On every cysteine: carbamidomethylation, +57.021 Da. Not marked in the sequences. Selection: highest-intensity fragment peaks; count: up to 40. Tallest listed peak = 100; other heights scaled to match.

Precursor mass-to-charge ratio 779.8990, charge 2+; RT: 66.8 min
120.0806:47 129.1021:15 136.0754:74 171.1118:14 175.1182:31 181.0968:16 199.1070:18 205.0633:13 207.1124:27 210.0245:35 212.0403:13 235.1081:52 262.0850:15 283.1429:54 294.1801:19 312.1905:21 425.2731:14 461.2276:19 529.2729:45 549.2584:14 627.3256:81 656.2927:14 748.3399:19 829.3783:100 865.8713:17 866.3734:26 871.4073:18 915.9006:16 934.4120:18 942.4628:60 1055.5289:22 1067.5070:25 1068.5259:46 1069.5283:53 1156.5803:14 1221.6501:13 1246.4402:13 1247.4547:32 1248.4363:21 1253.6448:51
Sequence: AYAPTLLGNEPGAER
Probability correct: 99%
Modifications: none | Molecular formula: C68H107N19O23 | Explained intensity: 52% | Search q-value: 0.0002 | Protein match: AB hydrolase-1 domain-containing protein (Mp_7g09830, A0AAF6BXW8) | Position in protein: 34-48 | Species: Marchantia polymorpha | Observed mass: 1557.783 Da | Residues whose order the peaks leave open: A1-Y2, T5-L6, G8-E10, P11-E14
Explained peaks: 175.1182 y1 +R | 529.2729 y5 | 829.3783 y8 +GNE | 942.4628 y9 +L | 1156.5803 y11 +TL | 1253.6448 y12 +P | 627.3256 y12(2+) | 235.1081 b2 +AY | 207.1124 a2 | 171.1118 internal LG | 181.0968 internal PT-18 | 199.1070 internal PT | 294.1801 internal PTL-18 | 312.1905 internal PTL | 425.2731 internal PTLL | 136.0754 immonium Y

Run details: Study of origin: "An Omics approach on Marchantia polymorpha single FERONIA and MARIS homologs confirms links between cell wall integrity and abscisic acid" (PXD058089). The sample comes from Marchantia polymorpha. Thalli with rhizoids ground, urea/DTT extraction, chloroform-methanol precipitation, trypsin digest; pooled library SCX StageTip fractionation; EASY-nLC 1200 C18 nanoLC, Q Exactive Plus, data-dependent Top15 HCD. Protease: trypsin. Peptides were fragmented with HCD and the spectra were recorded on Q Exactive Plus.